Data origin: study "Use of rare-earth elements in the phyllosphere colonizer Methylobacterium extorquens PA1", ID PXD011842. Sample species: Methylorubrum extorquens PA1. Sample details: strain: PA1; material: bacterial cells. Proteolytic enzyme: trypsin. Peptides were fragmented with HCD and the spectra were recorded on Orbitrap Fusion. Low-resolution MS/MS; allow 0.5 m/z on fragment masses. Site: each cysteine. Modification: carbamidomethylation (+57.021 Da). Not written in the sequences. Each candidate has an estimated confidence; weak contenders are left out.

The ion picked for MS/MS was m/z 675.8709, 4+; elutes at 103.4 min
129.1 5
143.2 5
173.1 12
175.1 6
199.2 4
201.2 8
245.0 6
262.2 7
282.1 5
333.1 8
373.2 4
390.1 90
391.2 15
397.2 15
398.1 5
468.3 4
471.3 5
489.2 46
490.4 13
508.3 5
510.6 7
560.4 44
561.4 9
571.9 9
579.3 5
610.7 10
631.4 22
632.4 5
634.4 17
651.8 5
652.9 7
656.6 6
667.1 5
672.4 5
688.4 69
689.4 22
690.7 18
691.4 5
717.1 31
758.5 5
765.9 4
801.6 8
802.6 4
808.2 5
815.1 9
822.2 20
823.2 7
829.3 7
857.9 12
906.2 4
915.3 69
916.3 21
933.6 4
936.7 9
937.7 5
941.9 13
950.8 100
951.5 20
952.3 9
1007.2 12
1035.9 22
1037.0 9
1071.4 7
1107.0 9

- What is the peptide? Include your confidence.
  SLGSAEKFKELIEPLADALGAAVGASR, probability 0.99

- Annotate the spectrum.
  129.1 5 unassigned
143.2 5 unassigned
173.1 12 a2 or b4++
175.1 6 y1
199.2 4 unassigned
201.2 8 b2
245.0 6 unassigned
262.2 7 y2
282.1 5 unassigned
333.1 8 y3
373.2 4 unassigned
390.1 90 y4
391.2 15 y4 iso1
397.2 15 unassigned
398.1 5 unassigned
468.3 4 unassigned
471.3 5 y5-H2O
489.2 46 y5
490.4 13 y5 iso1
508.3 5 unassigned
510.6 7 unassigned
560.4 44 y6
561.4 9 y6 iso1
571.9 9 unassigned
579.3 5 unassigned
610.7 10 b17+++
631.4 22 y7
632.4 5 y7 iso1
634.4 17 unassigned
651.8 5 unassigned
652.9 7 unassigned
656.6 6 unassigned
667.1 5 unassigned
672.4 5 unassigned
688.4 69 y8
689.4 22 y8 iso1
690.7 18 unassigned
691.4 5 unassigned
717.1 31 b13++
758.5 5 unassigned
765.9 4 unassigned
801.6 8 y9
802.6 4 y9 iso1
808.2 5 unassigned
815.1 9 y24+++
822.2 20 b15++
823.2 7 unassigned
829.3 7 unassigned
857.9 12 b16++
906.2 4 unassigned
915.3 69 b17++
916.3 21 unassigned
933.6 4 unassigned
936.7 9 unassigned
937.7 5 unassigned
941.9 13 unassigned
950.8 100 b18++
951.5 20 unassigned
952.3 9 unassigned
1007.2 12 b19++
1035.9 22 b20++
1037.0 9 unassigned
1071.4 7 b21++
1107.0 9 b22++

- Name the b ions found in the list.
  b2, b13, b15, b16, b17, b18, b19, b20, b21 and b22.

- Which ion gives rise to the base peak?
  The peak at m/z 950.8 belongs to b18++, i.e. the first 18 residues (SLGSAEKFKELIEPLADA), charge 2+.

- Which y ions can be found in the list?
  y1, y2, y3, y4, y5, y6, y7, y8, y9 and y24.